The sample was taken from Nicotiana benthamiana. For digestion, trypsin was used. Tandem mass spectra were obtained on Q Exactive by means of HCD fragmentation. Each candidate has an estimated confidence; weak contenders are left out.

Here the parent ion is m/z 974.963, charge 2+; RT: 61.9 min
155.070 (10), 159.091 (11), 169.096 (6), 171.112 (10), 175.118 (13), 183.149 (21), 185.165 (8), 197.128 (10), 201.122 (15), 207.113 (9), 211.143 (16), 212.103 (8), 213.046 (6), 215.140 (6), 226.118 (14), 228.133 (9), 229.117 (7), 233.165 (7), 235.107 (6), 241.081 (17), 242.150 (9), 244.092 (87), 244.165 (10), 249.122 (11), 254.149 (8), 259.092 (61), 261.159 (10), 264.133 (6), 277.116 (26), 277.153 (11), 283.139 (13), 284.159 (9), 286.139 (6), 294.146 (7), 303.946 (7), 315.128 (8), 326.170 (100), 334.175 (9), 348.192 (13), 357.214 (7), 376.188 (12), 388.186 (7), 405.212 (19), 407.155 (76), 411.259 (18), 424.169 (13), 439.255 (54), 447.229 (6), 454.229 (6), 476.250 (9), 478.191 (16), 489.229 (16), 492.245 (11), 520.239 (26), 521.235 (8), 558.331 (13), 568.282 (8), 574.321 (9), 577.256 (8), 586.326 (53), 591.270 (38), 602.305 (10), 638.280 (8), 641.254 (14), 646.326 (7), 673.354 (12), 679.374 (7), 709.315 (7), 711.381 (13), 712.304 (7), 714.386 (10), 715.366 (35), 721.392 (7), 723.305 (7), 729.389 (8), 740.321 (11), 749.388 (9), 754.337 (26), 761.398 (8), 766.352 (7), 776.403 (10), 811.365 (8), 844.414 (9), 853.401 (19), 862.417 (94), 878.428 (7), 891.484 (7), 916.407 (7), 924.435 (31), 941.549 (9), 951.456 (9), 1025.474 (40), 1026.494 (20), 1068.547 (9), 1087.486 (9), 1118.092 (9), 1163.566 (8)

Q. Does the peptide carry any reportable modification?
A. No reportable modification.

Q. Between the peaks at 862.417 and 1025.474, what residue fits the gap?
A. The spacing of 163.057 matches tyrosine (Y), whose residue mass is 163.063.

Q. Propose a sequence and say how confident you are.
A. DQYIAYVAYPLDLFEE
P(correct): 0.99

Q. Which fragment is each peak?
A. 244.09 is b2, 259.09 is y2-H2O, 326.17 is int. PLD, 334.18 is int. AYV, 348.19 is int. YIA, 376.19 is int. DLF, 405.21 is int. QYI, 407.16 is b3, 424.17 is y3, 439.26 is int. PLDL, 476.25 is int. QYIA, 489.23 is int. YPLD, 492.25 is a4, 520.24 is b4, 591.27 is b5, 715.37 is int. PLDLFE, 754.34 is b6, 844.41 is y7-H2O, 853.40 is b7, 862.42 is y7, 924.44 is b8, 1025.47 is y8